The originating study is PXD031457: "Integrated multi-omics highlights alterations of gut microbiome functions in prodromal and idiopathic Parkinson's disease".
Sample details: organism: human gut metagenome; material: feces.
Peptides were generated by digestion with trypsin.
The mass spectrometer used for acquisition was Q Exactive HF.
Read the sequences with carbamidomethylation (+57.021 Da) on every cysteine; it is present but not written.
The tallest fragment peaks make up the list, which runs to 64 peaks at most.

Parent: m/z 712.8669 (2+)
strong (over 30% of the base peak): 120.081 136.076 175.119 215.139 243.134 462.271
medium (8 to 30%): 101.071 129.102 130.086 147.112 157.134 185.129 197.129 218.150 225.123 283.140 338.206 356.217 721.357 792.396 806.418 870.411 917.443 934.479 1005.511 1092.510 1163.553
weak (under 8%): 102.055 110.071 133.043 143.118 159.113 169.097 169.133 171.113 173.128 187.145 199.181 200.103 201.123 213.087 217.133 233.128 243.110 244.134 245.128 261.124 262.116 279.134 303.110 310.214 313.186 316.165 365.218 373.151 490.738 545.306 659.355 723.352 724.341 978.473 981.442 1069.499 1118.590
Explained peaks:
m/z 147.112: y(1) +K
m/z 218.150: y(2) +A
m/z 365.218: y(3) +F
m/z 462.271: y(4) +P
m/z 723.352: y(6) +NM(+15.99)
m/z 870.411: y(7) +F
m/z 1069.499: y(9) +AQ
m/z 243.134: b(2) +EL
m/z 356.217: b(3) +L
m/z 129.102: y(1)-H2O
m/z 130.086: y(1)-NH3
m/z 201.123: y(2)-NH3
m/z 545.306: y(5)-CH4SO
m/z 659.355: y(6)-CH4SO
m/z 806.418: y(7)-CH4SO
m/z 934.479: y(8)-CH4SO
m/z 981.442: y(8)-NH3
m/z 1005.511: y(9)-CH4SO
m/z 1118.590: y(10)-CH4SO
m/z 225.123: b(2)-H2O
m/z 338.206: b(3)-H2O
m/z 102.055: a(1)
m/z 215.139: a(2)
m/z 157.134: LA-CO internal
m/z 185.129: LA internal
m/z 200.103: AQ internal
m/z 217.133: PF-CO internal
m/z 245.128: PF internal
m/z 262.116: FN internal
m/z 313.186: LAQ internal
m/z 316.165: PFA internal
m/z 101.071: Q immonium
m/z 120.081: F immonium
m/z 244.134: b(2) 13C
Best match: ELLAQFNM(+15.99)PFAK
Reliability: confident
Elemental formula: C66H101N15O18S; Calculated mass: 1423.7170 Da; Precursor error: +1.6 ppm; Matched intensity: 69%; Backbone bonds with an ion: 8 of 11; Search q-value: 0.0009; Precursor neutral mass: 1423.719 Da; Stretches of unproven order: E1-L2, A4-Q5, N7-M8